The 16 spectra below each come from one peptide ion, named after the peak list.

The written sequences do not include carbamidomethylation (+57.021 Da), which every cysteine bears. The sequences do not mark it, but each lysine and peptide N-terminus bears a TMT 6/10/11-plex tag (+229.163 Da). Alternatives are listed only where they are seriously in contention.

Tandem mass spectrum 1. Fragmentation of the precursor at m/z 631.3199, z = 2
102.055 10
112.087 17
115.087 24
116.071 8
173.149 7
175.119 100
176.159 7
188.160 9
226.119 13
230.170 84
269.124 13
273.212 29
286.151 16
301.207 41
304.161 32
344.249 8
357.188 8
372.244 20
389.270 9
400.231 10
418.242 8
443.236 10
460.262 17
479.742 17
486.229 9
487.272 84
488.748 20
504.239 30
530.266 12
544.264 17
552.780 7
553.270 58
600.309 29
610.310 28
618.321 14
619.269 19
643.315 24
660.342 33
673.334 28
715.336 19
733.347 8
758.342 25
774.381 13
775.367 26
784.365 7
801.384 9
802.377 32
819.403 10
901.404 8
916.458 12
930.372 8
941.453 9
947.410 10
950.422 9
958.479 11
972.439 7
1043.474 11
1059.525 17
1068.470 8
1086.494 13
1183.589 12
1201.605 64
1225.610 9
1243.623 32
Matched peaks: y1 = 175.119 | y2 = 304.161 | y3 = 460.262 | y5 = 660.342 | y6 = 775.367 | b1 = 301.207 | b2 = 372.244 | b3 = 487.272 | b5 = 673.334 | b6 = 802.377 | b7 = 958.479 | b7^2 = 479.742 | b8^2 = 544.264 | y2-H2O = 286.151 | y3-NH3 = 443.236 | y5-NH3 = 643.315 | y6-NH3 = 758.342 | b6-H2O = 784.365 | b7-NH3 = 941.453 | a1 = 273.212 | a2 = 344.249 | a6 = 774.381 | int(AER) = 357.188 | int(AERE) = 486.229 | immonium E = 102.055 | immonium R-NH3 = 112.087 | whole tag = 230.170
Suggested sequence: AADDAERER
P(correct): 0.99
Modifications: only the fixed ones | Share of listed intensity explained: 55% | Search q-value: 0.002 | From protein: Casein kinase I isoform delta (CSNK1D, P48730) | Residues whose order the peaks leave open: none

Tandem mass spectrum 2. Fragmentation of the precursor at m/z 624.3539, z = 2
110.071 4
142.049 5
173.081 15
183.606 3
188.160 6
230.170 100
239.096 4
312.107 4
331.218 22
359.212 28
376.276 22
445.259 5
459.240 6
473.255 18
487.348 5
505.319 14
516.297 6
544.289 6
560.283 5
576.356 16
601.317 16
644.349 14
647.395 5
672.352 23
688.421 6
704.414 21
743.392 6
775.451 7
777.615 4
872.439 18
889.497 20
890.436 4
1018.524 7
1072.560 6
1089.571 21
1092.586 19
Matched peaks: y1 = 376.276 | y2 = 505.319 | y3 = 576.356 | y4 = 647.395 | y5 = 704.414 | y6 = 775.451 | y7 = 889.497 | b1 = 359.212 | b2 = 473.255 | b3 = 544.289 | b4 = 601.317 | b5 = 672.352 | b6 = 743.392 | b7 = 872.439 | a1 = 331.218 | a3 = 516.297 | whole tag = 230.170
Suggested sequence: ENAGAAEK
P(correct): 0.99
Modifications: only the fixed ones | Share of listed intensity explained: 71% | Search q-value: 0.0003 | Residues whose order the peaks leave open: none

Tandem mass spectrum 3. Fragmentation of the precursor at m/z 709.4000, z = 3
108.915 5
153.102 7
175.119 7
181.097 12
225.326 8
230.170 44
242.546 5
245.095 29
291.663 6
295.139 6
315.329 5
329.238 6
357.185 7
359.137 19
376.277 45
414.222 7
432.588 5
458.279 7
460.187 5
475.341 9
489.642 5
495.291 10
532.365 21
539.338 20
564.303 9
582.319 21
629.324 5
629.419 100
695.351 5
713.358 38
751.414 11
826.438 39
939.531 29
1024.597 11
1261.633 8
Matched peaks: y1 = 376.277 | y2 = 475.341 | y3 = 532.365 | y4 = 629.419 | b2 = 495.291 | b3 = 582.319 | b3^2 = 291.663 | b4 = 713.358 | b4^2 = 357.185 | b5 = 826.438 | b6 = 939.531 | y8-CH4SO = 1024.597 | b3-H2O = 564.303 | b4-H2O = 695.351 | int(PM(ox)) = 245.095 | int(PM(ox)N) = 359.137 | int(PM(ox)NT) = 460.187 | whole tag = 230.170
Suggested sequence: QHSMILVPM(ox)NTPGVK
P(correct): 0.99
Modifications: oxidation on M9 | Share of listed intensity explained: 77% | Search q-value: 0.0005 | From protein: Acyl-CoA dehydrogenase family member 11 (ACAD11, Q709F0) | Residues whose order the peaks leave open: Q1-H2, V7-T11

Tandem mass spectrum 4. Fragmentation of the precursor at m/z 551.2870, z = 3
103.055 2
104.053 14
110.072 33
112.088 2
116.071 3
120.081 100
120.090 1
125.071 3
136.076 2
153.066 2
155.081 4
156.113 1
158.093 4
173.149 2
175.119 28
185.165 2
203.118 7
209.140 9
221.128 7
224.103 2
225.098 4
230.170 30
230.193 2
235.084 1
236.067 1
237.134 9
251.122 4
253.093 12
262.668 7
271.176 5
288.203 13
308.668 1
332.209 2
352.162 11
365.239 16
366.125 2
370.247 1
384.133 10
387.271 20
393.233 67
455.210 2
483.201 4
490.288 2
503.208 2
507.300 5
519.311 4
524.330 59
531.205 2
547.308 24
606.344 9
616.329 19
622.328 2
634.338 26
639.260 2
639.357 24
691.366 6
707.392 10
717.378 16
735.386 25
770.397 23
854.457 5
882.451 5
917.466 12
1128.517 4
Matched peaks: y1 = 175.119 | y2 = 288.203 | y3 = 387.271 | y4 = 524.330 | y4^2 = 262.668 | y5 = 639.357 | y6 = 770.397 | y7 = 917.466 | b1 = 393.233 | b2 = 490.288 | b3 = 547.308 | b4 = 634.338 | b5 = 735.386 | b6 = 882.451 | b8 = 1128.517 | y1-NH3 = 158.093 | y2-NH3 = 271.176 | y3-NH3 = 370.247 | y4-NH3 = 507.300 | y5-NH3 = 622.328 | b4-H2O = 616.329 | b5-H2O = 717.378 | a1 = 365.239 | a3 = 519.311 | a4 = 606.344 | a5 = 707.392 | a6 = 854.457 | int(PG) = 155.081 | int(HV-CO) = 209.140 | int(DH-CO) = 225.098 | int(HV) = 237.134 | int(DH) = 253.093 | int(DHV) = 352.162 | int(MDH) = 384.133 | int(MDHV) = 483.201 | int(FMDH) = 531.205 | immonium M = 104.053 | immonium H = 110.072 | immonium R-NH3 = 112.088 | immonium F = 120.081 | immonium Y = 136.076 | whole tag = 230.170
Suggested sequence: YPGSTFMDHVLR
P(correct): 0.99
Modifications: only the fixed ones | Share of listed intensity explained: 92% | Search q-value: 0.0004 | From protein: ATP-citrate synthase (ACLY, P53396) | Residues whose order the peaks leave open: none

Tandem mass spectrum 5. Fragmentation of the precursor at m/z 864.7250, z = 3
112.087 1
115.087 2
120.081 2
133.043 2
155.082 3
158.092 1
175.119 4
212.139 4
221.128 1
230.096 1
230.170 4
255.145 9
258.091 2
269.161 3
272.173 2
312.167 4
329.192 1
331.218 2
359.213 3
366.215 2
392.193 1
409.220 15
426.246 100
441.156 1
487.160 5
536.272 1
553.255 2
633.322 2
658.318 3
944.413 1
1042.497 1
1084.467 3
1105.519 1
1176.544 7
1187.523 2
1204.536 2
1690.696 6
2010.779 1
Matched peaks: y1 = 175.119 | y2 = 272.173 | y3 = 329.192 | y4 = 426.246 | b1 = 359.213 | b9 = 1204.536 | b14 = 1690.696 | y1-NH3 = 158.092 | y2-NH3 = 255.145 | y3-NH3 = 312.167 | y4-NH3 = 409.220 | b3-NH3 = 658.318 | b9-NH3 = 1187.523 | b16-NH3^2 = 944.413 | a1 = 331.218 | a9 = 1176.544 | int(PG) = 155.082 | int(PC-CO) = 230.096 | int(PC) = 258.091 | int(PCGGD) = 487.160 | immonium R-NH3 = 112.087 | immonium F = 120.081 | immonium C(cam) = 133.043 | whole tag = 230.170
Suggested sequence: ECRPGGSCAPCGGDLTFDPGPR
P(correct): 0.90
Modifications: only the fixed ones | Share of listed intensity explained: 87% | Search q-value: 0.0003 | From protein: Ephrin type-B receptor 4 (EPHB4, P54760) | Residues whose order the peaks leave open: C2-A9, P10-D14, L15-D18

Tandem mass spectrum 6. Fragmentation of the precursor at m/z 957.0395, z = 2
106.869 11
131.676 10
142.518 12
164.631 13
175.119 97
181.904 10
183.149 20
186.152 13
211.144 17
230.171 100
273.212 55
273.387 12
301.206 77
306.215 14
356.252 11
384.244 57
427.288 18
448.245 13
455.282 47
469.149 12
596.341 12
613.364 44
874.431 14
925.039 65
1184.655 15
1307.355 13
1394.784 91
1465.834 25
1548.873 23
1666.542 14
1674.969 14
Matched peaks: y1 = 175.119 | y5 = 613.364 | y11 = 1184.655 | y13 = 1394.784 | y14 = 1465.834 | b1 = 301.206 | b2 = 448.245 | y5-NH3 = 596.341 | y15-CH4SO = 1548.873 | b2-CH4SO = 384.244 | b3-CH4SO = 455.282 | a1 = 273.212 | p-CH4SO^2 = 925.039 | int(PL-CO) = 183.149 | int(PL) = 211.144 | whole tag = 230.171
Suggested sequence: AM(ox)APLSSGINLPLLDR
P(correct): 0.90
Modifications: oxidation on M2 | Share of listed intensity explained: 80% | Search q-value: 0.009 | From protein: Ephrin type-B receptor 2 (EPHB2, P29323) | Residues whose order the peaks leave open: P4-L5, S6-L11, P12-D15

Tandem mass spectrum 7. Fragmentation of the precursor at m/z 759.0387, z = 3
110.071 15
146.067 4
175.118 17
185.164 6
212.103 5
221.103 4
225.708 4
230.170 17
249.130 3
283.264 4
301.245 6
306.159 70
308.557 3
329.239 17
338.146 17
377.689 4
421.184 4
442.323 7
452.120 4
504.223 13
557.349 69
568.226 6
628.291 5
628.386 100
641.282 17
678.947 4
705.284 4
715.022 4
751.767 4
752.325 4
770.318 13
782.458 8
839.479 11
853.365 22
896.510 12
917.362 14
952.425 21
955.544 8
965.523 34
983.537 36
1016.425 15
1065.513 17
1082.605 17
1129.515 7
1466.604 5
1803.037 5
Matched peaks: y1 = 175.118 | y2 = 306.159 | y3 = 421.184 | y4 = 568.226 | y5 = 705.284 | b1 = 329.239 | b2 = 442.323 | b3 = 557.349 | b4 = 628.386 | b6 = 782.458 | b7 = 839.479 | b8 = 896.510 | b9 = 983.537 | b10 = 1082.605 | y4-CH4SO = 504.223 | y5-CH4SO = 641.282 | y7-CH4SO = 917.362 | y8-CH4SO = 1016.425 | y9-CH4SO = 1129.515 | b9-H2O = 965.523 | a1 = 301.245 | a9 = 955.544 | int(PGG) = 212.103 | immonium H = 110.071 | whole tag = 230.170
Suggested sequence: VLDAPGGGSVLVM(ox)EHM(ox)DMR
P(correct): 0.99
Modifications: oxidation on M13 and oxidation on M16 | Share of listed intensity explained: 77% | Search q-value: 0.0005 | From protein: Ketosamine-3-kinase (FN3KRP, Q9HA64) | Residues whose order the peaks leave open: P5-G6, L11-E14

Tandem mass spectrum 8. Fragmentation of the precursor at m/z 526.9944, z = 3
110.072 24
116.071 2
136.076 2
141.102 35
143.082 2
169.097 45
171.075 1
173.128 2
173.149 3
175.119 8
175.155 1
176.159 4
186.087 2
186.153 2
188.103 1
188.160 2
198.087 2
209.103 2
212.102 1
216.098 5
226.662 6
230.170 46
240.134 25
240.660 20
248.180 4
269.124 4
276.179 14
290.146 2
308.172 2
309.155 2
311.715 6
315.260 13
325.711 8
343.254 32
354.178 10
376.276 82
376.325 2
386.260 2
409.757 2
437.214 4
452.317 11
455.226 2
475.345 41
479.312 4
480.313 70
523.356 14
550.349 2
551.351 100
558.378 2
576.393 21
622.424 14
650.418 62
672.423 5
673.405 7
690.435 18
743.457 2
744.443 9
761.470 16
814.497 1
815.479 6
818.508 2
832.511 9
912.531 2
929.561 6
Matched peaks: y1 = 376.276 | y2 = 475.345 | y3 = 576.393 | y4 = 690.435 | y5 = 761.470 | y6 = 832.511 | y7 = 929.561 | b1 = 343.254 | b2 = 480.313 | b2^2 = 240.660 | b3 = 551.351 | b3^2 = 276.179 | b4 = 650.418 | b4^2 = 325.711 | b6 = 818.508 | b6^2 = 409.757 | y3-H2O = 558.378 | y4-H2O = 672.423 | y4-NH3 = 673.405 | y5-H2O = 743.457 | y5-NH3 = 744.443 | y6-H2O = 814.497 | y6-NH3 = 815.479 | y7-NH3 = 912.531 | a1 = 315.260 | a2 = 452.317 | a3 = 523.356 | a4 = 622.424 | int(PA-CO) = 141.102 | int(AA) = 143.082 | int(PA) = 169.097 | int(AN) = 186.087 | int(NT-CO) = 188.103 | int(NT-H2O) = 198.087 | int(HA) = 209.103 | int(NT) = 216.098 | int(PAA) = 240.134 | int(HAV) = 308.172 | int(PAAN) = 354.178 | int(PAANT) = 455.226 | immonium H = 110.072 | whole tag = 230.170
Suggested sequence: LHAVPAANTVK
P(correct): 0.99
Modifications: only the fixed ones | Share of listed intensity explained: 92% | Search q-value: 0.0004 | From protein: Fibroblast growth factor receptor 2 (FGFR2, P21802) | Residues whose order the peaks leave open: none

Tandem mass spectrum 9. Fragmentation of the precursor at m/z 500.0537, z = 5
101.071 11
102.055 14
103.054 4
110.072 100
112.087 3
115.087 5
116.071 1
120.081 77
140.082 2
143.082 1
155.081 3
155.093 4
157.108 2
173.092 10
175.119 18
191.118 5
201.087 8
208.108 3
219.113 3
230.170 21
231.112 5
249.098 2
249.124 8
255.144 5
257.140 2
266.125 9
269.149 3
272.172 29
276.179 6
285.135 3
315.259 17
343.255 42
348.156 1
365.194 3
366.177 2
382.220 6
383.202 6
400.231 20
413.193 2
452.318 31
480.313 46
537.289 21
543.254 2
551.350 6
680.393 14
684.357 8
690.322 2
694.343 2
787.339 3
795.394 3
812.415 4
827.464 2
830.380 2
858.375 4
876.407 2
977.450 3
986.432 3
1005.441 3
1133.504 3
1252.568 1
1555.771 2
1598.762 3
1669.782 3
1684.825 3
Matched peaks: y1 = 175.119 | y2 = 272.172 | y3 = 400.231 | y4 = 537.289 | y4^2 = 269.149 | y5 = 684.357 | y6 = 812.415 | y13 = 1669.782 | b1 = 343.255 | b2 = 480.313 | b3 = 551.350 | b3^2 = 276.179 | b4 = 680.393 | b5 = 827.464 | b12 = 1684.825 | y1-H2O = 157.108 | y2-NH3 = 255.144 | y3-H2O = 382.220 | y3-NH3 = 383.202 | y6-NH3 = 795.394 | a1 = 315.259 | a2 = 452.318 | int(AA-CO) = 115.087 | int(AA) = 143.082 | int(AE-CO) = 173.092 | int(FA-CO) = 191.118 | int(AE) = 201.087 | int(FA) = 219.113 | int(FH-CO) = 257.140 | int(HQ) = 266.125 | int(FH) = 285.135 | int(AEF) = 348.156 | int(QFH) = 413.193 | immonium Q = 101.071 | immonium E = 102.055 | immonium H = 110.072 | immonium R-NH3 = 112.087 | immonium F = 120.081 | whole tag = 230.170
Suggested sequence: LHAEFAAERDWEQFHQPR
P(correct): 0.99
Modifications: only the fixed ones | Share of listed intensity explained: 89% | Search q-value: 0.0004 | From protein: dCTP pyrophosphatase 1 (DCTPP1, Q9H773) | Residues whose order the peaks leave open: A6-E12

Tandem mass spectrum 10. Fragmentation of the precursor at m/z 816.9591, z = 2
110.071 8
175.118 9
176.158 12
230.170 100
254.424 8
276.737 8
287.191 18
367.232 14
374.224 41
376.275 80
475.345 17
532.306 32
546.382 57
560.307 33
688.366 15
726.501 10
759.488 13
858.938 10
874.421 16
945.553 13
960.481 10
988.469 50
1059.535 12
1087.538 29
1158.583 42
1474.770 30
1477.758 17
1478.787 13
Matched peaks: y1 = 376.275 | y2 = 475.345 | y3 = 546.382 | y5 = 759.488 | y7 = 945.553 | b1 = 287.191 | b2 = 374.224 | b3 = 560.307 | b4 = 688.366 | b6 = 874.421 | b7 = 988.469 | b8 = 1087.538 | b9 = 1158.583 | a3 = 532.306 | whole tag = 230.170
Suggested sequence: GSWQGENVAVK
P(correct): 0.99
Modifications: only the fixed ones | Share of listed intensity explained: 78% | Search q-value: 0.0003 | From protein: Activin receptor type-1 (ACVR1, Q04771) | Residues whose order the peaks leave open: G5-E6

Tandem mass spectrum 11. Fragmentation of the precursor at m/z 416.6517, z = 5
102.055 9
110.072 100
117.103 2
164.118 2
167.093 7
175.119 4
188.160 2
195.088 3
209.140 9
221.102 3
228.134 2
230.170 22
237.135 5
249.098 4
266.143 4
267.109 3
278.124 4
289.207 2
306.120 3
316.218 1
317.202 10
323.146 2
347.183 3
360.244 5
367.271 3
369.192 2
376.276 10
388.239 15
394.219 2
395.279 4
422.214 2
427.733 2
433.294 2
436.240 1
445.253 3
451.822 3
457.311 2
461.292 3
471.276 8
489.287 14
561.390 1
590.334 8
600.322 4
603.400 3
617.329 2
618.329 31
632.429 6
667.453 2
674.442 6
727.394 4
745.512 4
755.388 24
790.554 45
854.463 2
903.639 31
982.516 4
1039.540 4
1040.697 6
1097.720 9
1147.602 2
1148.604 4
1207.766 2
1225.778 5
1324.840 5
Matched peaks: y1 = 376.276 | y2^2 = 367.271 | y3 = 790.554 | y4 = 903.639 | y5 = 1040.697 | y6 = 1097.720 | y7 = 1225.778 | y8 = 1324.840 | b1 = 317.202 | b2 = 388.239 | b3 = 489.287 | b4 = 618.329 | b5 = 755.388 | b6 = 854.463 | b6^2 = 427.733 | b7 = 982.516 | b8 = 1039.540 | b3-H2O = 471.276 | b4-H2O = 600.322 | b5-H2O^2 = 369.192 | a1 = 289.207 | a2 = 360.244 | a3 = 461.292 | a4 = 590.334 | a5 = 727.394 | int(GH-CO) = 167.093 | int(GH) = 195.088 | int(HV-CO) = 209.140 | int(VQ) = 228.134 | int(HV) = 237.135 | int(EH-H2O) = 249.098 | int(EH) = 267.109 | int(QGH) = 323.146 | int(HVQG) = 422.214 | immonium E = 102.055 | immonium H = 110.072 | whole tag = 230.170
Suggested sequence: SATEHVQGHLGKK
P(correct): 0.99
Modifications: only the fixed ones | Share of listed intensity explained: 85% | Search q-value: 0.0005 | From protein: Beta-adrenergic receptor kinase 1 (GRK2, P25098) | Residues whose order the peaks leave open: none

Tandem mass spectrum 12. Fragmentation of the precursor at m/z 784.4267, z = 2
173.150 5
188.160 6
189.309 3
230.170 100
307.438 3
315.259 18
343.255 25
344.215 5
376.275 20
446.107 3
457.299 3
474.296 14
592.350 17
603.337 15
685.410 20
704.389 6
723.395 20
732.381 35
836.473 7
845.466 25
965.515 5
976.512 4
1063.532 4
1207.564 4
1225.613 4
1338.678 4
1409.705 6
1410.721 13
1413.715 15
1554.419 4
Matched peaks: y1 = 376.275 | y3 = 592.350 | y4 = 723.395 | y5 = 836.473 | y6 = 965.515 | y8 = 1225.613 | b1 = 343.255 | b2 = 474.296 | b3 = 603.337 | b4 = 732.381 | b5 = 845.466 | b6 = 976.512 | b7 = 1063.532 | a1 = 315.259 | a4 = 704.389 | whole tag = 230.170
Suggested sequence: LMEEIMSEK
P(correct): 0.99
Modifications: only the fixed ones | Share of listed intensity explained: 77% | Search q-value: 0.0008 | From protein: Probable ATP-dependent RNA helicase DDX5 (DDX5, P17844) | Residues whose order the peaks leave open: none

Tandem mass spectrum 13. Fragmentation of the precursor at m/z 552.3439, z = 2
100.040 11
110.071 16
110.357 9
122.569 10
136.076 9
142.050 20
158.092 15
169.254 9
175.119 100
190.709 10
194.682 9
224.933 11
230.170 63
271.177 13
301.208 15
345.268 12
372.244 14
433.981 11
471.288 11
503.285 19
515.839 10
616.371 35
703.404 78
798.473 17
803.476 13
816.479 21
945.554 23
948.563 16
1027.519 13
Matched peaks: y1 = 175.119 | y7 = 803.476 | b1 = 301.208 | b2 = 372.244 | b3 = 503.285 | b4 = 616.371 | b5 = 703.404 | b6 = 816.479 | y1-NH3 = 158.092 | y2-NH3 = 271.177 | y4-NH3 = 471.288 | b6-H2O = 798.473 | whole tag = 230.170
Suggested sequence: AAMLSLLR
P(correct): 0.99
Modifications: only the fixed ones | Share of listed intensity explained: 68% | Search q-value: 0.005 | From protein: Inhibitor of nuclear factor kappa-B kinase subunit alpha (CHUK, O15111) | Residues whose order the peaks leave open: none

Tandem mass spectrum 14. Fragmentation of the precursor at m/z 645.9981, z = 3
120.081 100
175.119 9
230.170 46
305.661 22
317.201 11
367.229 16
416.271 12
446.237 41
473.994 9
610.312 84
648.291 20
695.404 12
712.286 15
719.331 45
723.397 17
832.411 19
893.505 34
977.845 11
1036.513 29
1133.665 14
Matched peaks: y1 = 175.119 | y6 = 712.286 | b1 = 367.229 | b3 = 610.312 | b3^2 = 305.661 | b4 = 723.397 | b6 = 893.505 | y4-CH4SO = 446.237 | y6-CH4SO = 648.291 | y7-CH4SO = 719.331 | y8-CH4SO = 832.411 | a4 = 695.404 | immonium F = 120.081 | whole tag = 230.170
Suggested sequence: HENILGFIASDM(ox)TSR
P(correct): 0.90
Modifications: oxidation on M12 | Share of listed intensity explained: 85% | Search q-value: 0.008 | From protein: Activin receptor type-1 (ACVR1, Q04771) | Residues whose order the peaks leave open: E2-N3, L5-G6, F7-A9, S10-S14

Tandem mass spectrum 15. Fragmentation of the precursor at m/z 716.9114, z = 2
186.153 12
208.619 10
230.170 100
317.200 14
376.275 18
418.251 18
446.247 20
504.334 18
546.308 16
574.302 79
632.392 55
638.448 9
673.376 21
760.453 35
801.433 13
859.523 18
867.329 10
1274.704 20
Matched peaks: y1 = 376.275 | y2 = 504.334 | y4 = 632.392 | y5 = 760.453 | y6 = 859.523 | b1 = 317.200 | b2 = 446.247 | b3 = 574.302 | b4 = 673.376 | b5 = 801.433 | a2 = 418.251 | a3 = 546.308 | whole tag = 230.170
Suggested sequence: SEQVQGAQK
P(correct): 0.99
Modifications: only the fixed ones | Share of listed intensity explained: 87% | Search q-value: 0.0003 | From protein: Tyrosine-protein kinase JAK1 (JAK1, P23458) | Residues whose order the peaks leave open: G6-A7

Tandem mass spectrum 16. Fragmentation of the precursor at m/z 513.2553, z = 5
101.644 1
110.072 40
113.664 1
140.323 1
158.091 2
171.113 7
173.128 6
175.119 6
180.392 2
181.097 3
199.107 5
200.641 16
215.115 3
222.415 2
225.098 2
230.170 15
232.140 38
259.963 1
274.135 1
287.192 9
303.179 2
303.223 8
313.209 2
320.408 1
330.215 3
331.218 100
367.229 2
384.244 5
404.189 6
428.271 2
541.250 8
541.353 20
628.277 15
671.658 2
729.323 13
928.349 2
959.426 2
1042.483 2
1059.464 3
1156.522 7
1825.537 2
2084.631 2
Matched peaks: y1 = 175.119 | y2 = 232.140 | y4 = 404.189 | y5 = 541.250 | y6 = 628.277 | y7 = 729.323 | b1 = 331.218 | b2 = 428.271 | b3 = 541.353 | y1-NH3 = 158.091 | y2-NH3 = 215.115 | a1 = 303.223 | int(PT-CO) = 171.113 | int(PT-H2O) = 181.097 | int(PT) = 199.107 | int(SH) = 225.098 | immonium H = 110.072 | whole tag = 230.170
Suggested sequence: TPLPTVNERDTENHTSHGDGR
P(correct): 0.90
Modifications: only the fixed ones | Share of listed intensity explained: 79% | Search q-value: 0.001 | From protein: MAP/microtubule affinity-regulating kinase 3 (MARK3, P27448) | Residues whose order the peaks leave open: P4-H14, G18-D19

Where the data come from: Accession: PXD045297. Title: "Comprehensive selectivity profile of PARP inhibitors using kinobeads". Species sampled: Homo sapiens. Protease: trypsin.